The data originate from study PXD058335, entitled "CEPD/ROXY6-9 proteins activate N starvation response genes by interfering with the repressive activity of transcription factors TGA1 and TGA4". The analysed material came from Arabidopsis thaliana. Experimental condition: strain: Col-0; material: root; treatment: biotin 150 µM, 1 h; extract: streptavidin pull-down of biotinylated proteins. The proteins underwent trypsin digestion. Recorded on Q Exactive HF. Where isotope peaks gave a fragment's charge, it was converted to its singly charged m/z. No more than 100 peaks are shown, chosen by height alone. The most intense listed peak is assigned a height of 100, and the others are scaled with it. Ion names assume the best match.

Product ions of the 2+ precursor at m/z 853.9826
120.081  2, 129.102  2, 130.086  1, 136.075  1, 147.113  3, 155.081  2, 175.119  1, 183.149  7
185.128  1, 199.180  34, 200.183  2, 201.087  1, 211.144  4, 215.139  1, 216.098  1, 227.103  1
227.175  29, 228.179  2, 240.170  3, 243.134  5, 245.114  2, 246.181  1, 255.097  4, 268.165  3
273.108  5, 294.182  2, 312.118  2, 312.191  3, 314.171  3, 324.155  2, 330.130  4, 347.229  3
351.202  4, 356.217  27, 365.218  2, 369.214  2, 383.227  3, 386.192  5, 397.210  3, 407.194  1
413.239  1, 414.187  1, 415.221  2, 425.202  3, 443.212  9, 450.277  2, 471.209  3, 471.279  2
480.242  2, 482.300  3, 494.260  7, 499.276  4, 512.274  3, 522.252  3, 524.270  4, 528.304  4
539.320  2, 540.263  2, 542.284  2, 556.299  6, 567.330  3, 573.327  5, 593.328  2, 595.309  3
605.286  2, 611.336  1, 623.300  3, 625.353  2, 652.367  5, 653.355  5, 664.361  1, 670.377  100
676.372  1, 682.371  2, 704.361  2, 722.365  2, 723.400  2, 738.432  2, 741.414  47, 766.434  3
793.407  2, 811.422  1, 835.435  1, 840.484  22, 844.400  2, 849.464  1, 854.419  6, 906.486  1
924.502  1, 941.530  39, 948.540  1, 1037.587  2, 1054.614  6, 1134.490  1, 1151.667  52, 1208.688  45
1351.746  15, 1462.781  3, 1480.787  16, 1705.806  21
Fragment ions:
- y1 +K, 147.113
- y2 +V, 246.181
- y3 +T, 347.229
- y5 +PE, 573.327
- y6 +P, 670.377
- y7 +A, 741.414
- y8 +V, 840.484
- y9 +T, 941.530
- y10 +I, 1054.614
- y11 +P, 1151.667
- y12 +G, 1208.688
- y13 +E[+14.0157], 1351.746
- y13^2, 676.372
- y14 +E, 1480.787
- b2 +II, 227.175
- b3 +E, 356.217
- b4 +E[+14.0157], 499.276
- b5 +G, 556.299
- b6 +P, 653.355
- b7 +I, 766.434
- b10 +TVA, 1037.587
- y1-H2O, 129.102
- y1-NH3, 130.086
- y6-H2O, 652.367
- y7-H2O, 723.400
- y9-NH3, 924.502
- y11-H2O^2, 567.330
- y14-H2O, 1462.781
- b8-H2O, 849.464
- b9-H2O, 948.540
- a2, 199.180
- a4, 471.279
- a5, 528.304
- a6, 625.353
- int GP, 155.081
- int PI-CO, 183.149
- int E[+14.0157]G, 201.087
- int PI, 211.144
- int IT, 215.139
- int PE, 227.103
- int IE, 243.134
- int EE[+14.0157]-CO, 245.114
- int EE[+14.0157]-H2O, 255.097
- int GPI, 268.165
- int EE[+14.0157], 273.108
- int PIT-H2O, 294.182
- int EE[+14.0157]G-H2O, 312.118
- int PIT, 312.191
- int PPE, 324.155
- int EE[+14.0157]G, 330.130
- int VAPP, 365.218
- int GPIT, 369.214
- int IEE[+14.0157], 386.192
- int PPET, 425.202
- int IEE[+14.0157]G, 443.212
- int PITVA, 482.300
- int PPETV, 524.270
- a2 iso1, 200.183
- b2 iso1, 228.179
Call: IIEE[+14.0157]GPITVAPPETVK
Chance of being right: 0.90
Formula: C78H131N17O25; Calculated monoisotopic mass: 1705.9502 Da; Mass error: +0.3 ppm; Intensity explained: 84%; Observed mass: 1705.951 Da